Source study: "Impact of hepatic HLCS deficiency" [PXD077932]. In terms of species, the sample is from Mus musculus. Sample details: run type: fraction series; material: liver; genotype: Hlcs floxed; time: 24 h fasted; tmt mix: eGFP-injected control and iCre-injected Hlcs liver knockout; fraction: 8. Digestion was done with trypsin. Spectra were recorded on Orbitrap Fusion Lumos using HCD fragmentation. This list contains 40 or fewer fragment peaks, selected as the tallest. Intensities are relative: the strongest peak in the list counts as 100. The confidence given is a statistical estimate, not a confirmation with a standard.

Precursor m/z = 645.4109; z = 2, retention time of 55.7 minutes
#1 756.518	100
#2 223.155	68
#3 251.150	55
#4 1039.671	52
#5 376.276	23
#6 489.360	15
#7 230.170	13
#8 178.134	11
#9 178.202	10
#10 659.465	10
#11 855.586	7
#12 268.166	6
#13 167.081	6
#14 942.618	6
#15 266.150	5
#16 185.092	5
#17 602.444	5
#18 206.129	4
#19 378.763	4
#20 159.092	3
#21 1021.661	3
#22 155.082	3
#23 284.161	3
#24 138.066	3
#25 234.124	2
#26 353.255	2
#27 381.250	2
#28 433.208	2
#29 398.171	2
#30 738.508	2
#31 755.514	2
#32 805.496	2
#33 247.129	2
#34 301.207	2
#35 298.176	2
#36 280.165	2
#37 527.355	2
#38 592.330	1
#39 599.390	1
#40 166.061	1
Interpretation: HLPSVPGLLK[TMT6plex], probability 99%
Modified residues: a TMT 6/10/11-plex tag on K10
Elemental formula: C58[13C]4H105N14[15N]O14
Calculated monoisotopic mass: 1288.8070 Da
Explained intensity: 88%
Species: Mus musculus
Explained peaks: 155.082 [int(PG)] | 167.081 [int(PS-H2O)] | 185.092 [int(PS)] | 223.155 [a2] | 230.170 [cleaved tag] | 251.150 [b2] | 266.150 [int(PSV-H2O)] | 268.166 [int(PGL)] | 280.165 [int(LPS-H2O)] | 284.161 [int(PSV)] | 298.176 [int(LPS)] | 376.276 [y1] | 378.763 [y5^2] | 381.250 [int(PGLL)] | 489.360 [y2] | 602.444 [y3] | 659.465 [y4] | 756.518 [y5] | 855.586 [y6] | 942.618 [y7] | 1021.661 [y8-H2O] | 1039.671 [y8]